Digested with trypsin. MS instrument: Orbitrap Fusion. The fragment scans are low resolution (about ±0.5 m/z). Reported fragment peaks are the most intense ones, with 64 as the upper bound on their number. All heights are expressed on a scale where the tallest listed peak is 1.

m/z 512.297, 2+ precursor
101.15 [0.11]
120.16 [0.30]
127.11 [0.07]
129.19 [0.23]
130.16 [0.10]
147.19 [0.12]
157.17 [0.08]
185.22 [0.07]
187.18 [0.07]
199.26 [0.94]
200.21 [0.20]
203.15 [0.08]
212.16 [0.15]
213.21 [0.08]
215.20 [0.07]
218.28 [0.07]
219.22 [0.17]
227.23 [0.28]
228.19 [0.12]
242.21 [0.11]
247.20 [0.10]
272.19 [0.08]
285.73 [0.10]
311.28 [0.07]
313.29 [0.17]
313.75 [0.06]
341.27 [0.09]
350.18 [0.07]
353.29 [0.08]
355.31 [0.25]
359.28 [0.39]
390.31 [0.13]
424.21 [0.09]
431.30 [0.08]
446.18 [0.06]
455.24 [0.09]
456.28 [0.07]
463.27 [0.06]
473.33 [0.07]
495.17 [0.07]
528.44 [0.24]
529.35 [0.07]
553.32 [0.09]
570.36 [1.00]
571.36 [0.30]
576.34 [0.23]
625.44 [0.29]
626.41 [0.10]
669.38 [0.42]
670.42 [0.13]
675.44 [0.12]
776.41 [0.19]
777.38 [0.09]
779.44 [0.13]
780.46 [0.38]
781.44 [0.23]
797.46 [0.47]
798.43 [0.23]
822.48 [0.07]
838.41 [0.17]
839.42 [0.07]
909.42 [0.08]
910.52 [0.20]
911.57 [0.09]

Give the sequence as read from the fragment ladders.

Precursor (2+) at m/z 512.297: neutral mass 1022.579 Da.

y ladder, read from the C-terminal end, beginning with water plus a proton (19.018):
y1 147.19: +128.17 = K/Q
y3 359.28: +212.09 = a gap, perhaps D + P, or L/I + V
y4 473.33: +114.05 = N
y5 570.36: +97.03 = P
y6 669.38: +99.02 = V
y7 797.46: +128.08 = K/Q
y8 910.52: +113.06 = L/I
Gap from the last y ion to MH+: 113.07 = L/I

b series, read from the N-terminus, beginning at a proton (1.007):
b2 227.23: +226.22 = a gap, perhaps E + P, or L/I + L/I
b3 355.31: +128.08 = K/Q

Sequence with mass gaps: LL(K/Q)VPN{212.09}(K/Q). Any L could be I.

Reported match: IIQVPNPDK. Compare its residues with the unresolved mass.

PD accounts for the 212.09 gap (calc. 212.080).
Its calculated mass is 1022.576 Da, and the precursor gives 1022.579.

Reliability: confident
Marked peaks:
- 129.19: y(1)-H2O+
- 147.19: y(1)+
- 199.26: a(2)+
- 227.23: b(2)+
- 285.73: y(5)++
- 341.27: y(3)-H2O+
- 355.31: b(3)+
- 359.28: y(3)+
- 455.24: y(4)-H2O+
- 473.33: y(4)+
- 553.32: y(5)-NH3+
- 570.36: y(5)+
- 571.36: y(5)+ isotope
- 669.38: y(6)+
- 670.42: y(6)+ isotope
- 779.44: y(7)-H2O+
- 780.46: y(7)-NH3+
- 781.44: y(7)-NH3+ isotope
- 797.46: y(7)+
- 798.43: y(7)+ isotope
- 910.52: y(8)+
- 911.57: y(8)+ isotope